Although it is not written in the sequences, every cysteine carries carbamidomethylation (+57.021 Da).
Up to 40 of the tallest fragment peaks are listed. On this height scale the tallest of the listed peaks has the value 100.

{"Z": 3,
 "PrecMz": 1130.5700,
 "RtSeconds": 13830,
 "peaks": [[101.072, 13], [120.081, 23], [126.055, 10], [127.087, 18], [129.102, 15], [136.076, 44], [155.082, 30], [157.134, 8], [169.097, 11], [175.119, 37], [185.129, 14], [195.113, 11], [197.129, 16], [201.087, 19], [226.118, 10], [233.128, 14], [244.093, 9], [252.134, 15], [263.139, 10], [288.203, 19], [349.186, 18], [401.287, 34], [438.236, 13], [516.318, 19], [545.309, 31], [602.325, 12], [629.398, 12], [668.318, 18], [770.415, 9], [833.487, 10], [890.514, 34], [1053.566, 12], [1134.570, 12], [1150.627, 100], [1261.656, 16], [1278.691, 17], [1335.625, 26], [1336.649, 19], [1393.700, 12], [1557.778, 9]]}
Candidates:
#1 GPPPPVGPAGSGYSGGLALAEYDQPYGGFLDILR via the M+1 peak (prob. 0.90)
Elemental formula: C156H230N38O47; Theoretical neutral mass: 3387.6776 Da; Species: Homo sapiens; Precursor neutral mass: 3388.688 Da (M+1 peak)
Peak labels: 175.119 is y1 +R, 288.203 is y2 +L, 401.287 is y3 +I, 516.318 is y4 +D, 629.398 is y5 +L, 833.487 is y7 +GF, 890.514 is y8 +G, 1053.566 is y9 +Y, 1150.627 is y10 +P, 1278.691 is y11 +Q, 1393.700 is y12 +D, 155.082 is b2 +GP, 252.134 is b3 +P, 349.186 is b4 +P, 545.309 is b6 +PV, 602.325 is b7 +G, 770.415 is b9 +PA, 1134.570 is b13, 1335.625 is b16 +SGG, 1261.656 is y11-NH3, 1336.649 is y26-H2O(2+), 127.087 is a2, 157.134 is LA-CO internal, 169.097 is PA internal, 185.129 is LA internal, 195.113 is PP internal, 197.129 is PV internal, 201.087 is AE internal, 226.118 is QP internal, 244.093 is DQ internal, 101.072 is Q immonium, 120.081 is F immonium, 136.076 is Y immonium

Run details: The sample analysed here came from Homo sapiens. Experimental condition: material: peripheral blood mononuclear cells; treatment: inflammatory stimulation; extract: nuclear proteins; method: Q Exactive LC-MS/MS. Peptides were produced with trypsin as the protease. Fragmentation type: HCD.